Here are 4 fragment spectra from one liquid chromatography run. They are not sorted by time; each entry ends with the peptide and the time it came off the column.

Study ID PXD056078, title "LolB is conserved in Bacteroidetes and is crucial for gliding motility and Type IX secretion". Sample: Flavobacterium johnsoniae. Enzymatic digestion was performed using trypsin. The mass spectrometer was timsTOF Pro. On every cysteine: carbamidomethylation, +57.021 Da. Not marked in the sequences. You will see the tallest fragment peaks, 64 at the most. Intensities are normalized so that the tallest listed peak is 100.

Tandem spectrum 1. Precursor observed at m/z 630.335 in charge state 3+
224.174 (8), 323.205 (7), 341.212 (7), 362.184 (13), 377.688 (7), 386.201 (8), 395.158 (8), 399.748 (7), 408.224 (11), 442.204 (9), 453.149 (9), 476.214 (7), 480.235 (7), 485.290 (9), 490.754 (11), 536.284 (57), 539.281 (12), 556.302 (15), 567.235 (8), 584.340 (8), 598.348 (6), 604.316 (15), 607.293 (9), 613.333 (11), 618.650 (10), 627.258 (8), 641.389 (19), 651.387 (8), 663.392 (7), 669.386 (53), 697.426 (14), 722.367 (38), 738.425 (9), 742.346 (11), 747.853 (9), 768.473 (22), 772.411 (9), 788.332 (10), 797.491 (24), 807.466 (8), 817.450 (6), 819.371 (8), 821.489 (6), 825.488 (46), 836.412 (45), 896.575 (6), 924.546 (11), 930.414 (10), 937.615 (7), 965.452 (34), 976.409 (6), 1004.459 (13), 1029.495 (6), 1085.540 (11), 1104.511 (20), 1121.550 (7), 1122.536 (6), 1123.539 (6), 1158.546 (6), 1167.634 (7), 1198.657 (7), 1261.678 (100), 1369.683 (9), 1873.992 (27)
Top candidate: GADKIALVGVENWGANFK (confidence 0.99)
Labelled peaks: y3 = 408.224, y5 = 536.284, b6-NH3 = 539.281, b6 = 556.302, b7-H2O = 651.387, b7 = 669.386, y6 = 722.367, b8 = 768.473, a9 = 797.491, b9-H2O = 807.466, y7-NH3 = 819.371, b9 = 825.488, y7 = 836.412, b10 = 924.546, y8 = 965.452, y10-NH3 = 1104.511, y10 = 1121.550, b12 = 1167.634
Retention time: 43.4 min

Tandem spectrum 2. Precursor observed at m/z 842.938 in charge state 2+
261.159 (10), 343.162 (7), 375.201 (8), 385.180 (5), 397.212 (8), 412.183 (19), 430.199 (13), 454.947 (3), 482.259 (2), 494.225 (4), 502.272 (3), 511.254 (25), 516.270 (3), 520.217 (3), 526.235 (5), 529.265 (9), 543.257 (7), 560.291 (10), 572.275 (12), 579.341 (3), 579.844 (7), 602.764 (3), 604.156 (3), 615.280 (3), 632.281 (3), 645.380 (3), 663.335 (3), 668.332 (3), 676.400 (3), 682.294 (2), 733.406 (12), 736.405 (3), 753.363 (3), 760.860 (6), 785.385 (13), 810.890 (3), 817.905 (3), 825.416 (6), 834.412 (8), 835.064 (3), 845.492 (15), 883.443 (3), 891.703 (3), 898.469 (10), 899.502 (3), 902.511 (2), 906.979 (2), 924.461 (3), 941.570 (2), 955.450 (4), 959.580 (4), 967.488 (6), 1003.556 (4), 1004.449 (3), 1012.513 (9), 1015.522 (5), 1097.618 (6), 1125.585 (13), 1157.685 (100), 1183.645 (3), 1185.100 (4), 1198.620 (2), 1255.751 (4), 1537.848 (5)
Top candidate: FLNNALNLNVDFYK (confidence 0.99)
Labelled peaks: b2 = 261.159, b3 = 375.201, b5-NH3 = 543.257, b5 = 560.291, y4 = 572.275, y6 = 785.385, prec-NH3 2+ = 834.412, y7 = 898.469, y8 = 1012.513, y9 = 1125.585
Probable co-eluting peptide: DLNSVPTLLGTTDVIK, charge 2, m/z 843.47; its peaks: b3 = 343.162, b5 = 529.265, y7 = 733.406, y9 = 959.580, y11 = 1157.685
Retention time: 49.4 min

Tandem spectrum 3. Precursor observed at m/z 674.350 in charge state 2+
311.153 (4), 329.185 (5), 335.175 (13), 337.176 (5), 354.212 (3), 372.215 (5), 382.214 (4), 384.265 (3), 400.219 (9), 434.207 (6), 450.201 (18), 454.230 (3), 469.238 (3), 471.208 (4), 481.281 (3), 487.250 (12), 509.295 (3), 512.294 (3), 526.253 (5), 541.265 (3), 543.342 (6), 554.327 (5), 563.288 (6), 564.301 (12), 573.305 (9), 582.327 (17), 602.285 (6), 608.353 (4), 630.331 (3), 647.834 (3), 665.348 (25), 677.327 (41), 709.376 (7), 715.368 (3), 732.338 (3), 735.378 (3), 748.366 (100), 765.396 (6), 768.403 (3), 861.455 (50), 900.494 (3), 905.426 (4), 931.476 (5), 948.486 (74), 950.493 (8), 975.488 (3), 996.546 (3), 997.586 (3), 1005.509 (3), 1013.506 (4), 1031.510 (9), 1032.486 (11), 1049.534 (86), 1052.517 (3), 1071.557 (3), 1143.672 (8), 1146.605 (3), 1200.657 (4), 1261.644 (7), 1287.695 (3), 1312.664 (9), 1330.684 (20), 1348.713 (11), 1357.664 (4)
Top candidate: AGGLTSIANLDGMK (confidence 0.99)
Labelled peaks: internal GGLT = 329.185, y3 = 335.175, b5-H2O = 382.214, b5 = 400.219, y4 = 450.201, b6-H2O = 469.238, b6 = 487.250, y5 = 563.288, y11-NH3 2+ = 573.305, b7-H2O = 582.327, prec-H2O 2+ = 665.348, y6 = 677.327, y7 = 748.366, b9-NH3 = 768.403, y8 = 861.455, y9 = 948.486, y10-H2O = 1031.510, y10-NH3 = 1032.486, y10 = 1049.534
Retention time: 38.9 min

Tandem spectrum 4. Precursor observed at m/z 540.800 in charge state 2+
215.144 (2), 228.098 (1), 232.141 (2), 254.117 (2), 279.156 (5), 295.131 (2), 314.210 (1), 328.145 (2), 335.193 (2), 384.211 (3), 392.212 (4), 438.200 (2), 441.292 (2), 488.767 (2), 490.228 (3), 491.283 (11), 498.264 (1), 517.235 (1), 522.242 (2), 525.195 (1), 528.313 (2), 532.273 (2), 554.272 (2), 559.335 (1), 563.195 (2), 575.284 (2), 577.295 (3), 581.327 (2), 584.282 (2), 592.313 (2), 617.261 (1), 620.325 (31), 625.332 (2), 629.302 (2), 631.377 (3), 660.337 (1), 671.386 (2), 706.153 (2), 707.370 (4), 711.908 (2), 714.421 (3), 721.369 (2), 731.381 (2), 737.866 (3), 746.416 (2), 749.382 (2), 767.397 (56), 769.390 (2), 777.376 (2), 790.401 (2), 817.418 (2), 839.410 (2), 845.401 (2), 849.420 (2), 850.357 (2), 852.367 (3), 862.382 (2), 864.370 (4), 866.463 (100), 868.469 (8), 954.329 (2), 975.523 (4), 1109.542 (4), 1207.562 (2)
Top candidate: TIVFEVGSTK (confidence 0.99)
Labelled peaks: b3 = 314.210, y3 = 335.193, y4 = 392.212, y5 = 491.283, y6 = 620.325, b6-H2O = 671.386, b7 = 746.416, y7-H2O = 749.382, y7 = 767.397, y8 = 866.463
Retention time: 32.8 min